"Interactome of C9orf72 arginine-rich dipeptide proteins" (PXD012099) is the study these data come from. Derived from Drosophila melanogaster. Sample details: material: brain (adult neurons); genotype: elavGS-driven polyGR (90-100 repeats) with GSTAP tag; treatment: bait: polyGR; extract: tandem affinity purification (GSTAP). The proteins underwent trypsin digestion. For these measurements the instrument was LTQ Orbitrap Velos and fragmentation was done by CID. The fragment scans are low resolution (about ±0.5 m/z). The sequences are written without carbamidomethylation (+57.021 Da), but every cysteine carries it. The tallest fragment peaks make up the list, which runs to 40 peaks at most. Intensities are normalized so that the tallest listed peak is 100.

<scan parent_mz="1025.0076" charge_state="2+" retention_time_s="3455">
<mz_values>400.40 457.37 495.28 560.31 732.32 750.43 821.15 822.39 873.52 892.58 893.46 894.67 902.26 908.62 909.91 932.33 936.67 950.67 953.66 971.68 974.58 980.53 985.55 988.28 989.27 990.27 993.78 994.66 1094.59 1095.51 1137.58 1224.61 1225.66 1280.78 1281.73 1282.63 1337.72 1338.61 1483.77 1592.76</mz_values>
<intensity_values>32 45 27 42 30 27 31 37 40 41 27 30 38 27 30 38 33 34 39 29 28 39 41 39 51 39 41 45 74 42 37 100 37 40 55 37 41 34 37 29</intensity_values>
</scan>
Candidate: no reliable match
Precursor neutral mass: 2048.001 Da